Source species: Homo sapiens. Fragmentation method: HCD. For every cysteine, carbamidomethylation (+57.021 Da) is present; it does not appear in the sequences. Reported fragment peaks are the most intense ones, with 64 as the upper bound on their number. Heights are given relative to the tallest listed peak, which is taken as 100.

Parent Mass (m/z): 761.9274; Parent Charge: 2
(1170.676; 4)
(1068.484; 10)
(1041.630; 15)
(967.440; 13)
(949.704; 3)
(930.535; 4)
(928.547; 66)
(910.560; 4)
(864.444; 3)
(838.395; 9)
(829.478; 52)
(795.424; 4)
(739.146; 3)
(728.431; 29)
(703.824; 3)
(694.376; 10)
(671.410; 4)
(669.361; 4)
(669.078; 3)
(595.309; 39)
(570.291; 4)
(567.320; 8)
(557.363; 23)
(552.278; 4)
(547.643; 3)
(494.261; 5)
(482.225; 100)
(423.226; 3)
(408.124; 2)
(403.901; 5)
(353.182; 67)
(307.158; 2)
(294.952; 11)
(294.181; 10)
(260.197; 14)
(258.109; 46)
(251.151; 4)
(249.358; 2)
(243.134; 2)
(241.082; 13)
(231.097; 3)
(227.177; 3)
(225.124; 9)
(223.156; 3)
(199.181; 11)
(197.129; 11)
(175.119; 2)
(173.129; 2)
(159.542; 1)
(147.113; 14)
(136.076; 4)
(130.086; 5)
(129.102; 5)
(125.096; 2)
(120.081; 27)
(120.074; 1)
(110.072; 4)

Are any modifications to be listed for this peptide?
Yes (cyclisation to pyroglutamate on the N-terminus).

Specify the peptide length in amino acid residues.
14 residues long.

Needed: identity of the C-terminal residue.
K, that is, lysine.

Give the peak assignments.
m/z 147.113: y1+
m/z 260.197: y2+
m/z 557.363: y5+
m/z 671.410: y6+
m/z 728.431: y7+
m/z 829.478: y8+
m/z 928.547: y9+
m/z 1041.630: y10+
m/z 1170.676: y11+
m/z 225.124: b2+
m/z 353.182: b3+
m/z 482.225: b4+
m/z 595.309: b5+
m/z 694.376: b6+
m/z 795.424: b7+
m/z 129.102: y1-H2O+
m/z 130.086: y1-NH3+
m/z 197.129: a2+
m/z 243.134: internal EI
m/z 258.109: internal QE

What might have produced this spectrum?
(-17.03)-QIQEIVTGNPTVIK
Certainty: 99%

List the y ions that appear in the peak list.
y1, y2, y5, y6, y7, y8, y9, y10 and y11.

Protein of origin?
Ras GTPase-activating-like protein IQGAP1 (IQGAP1, P46940), residues 1040 to 1053.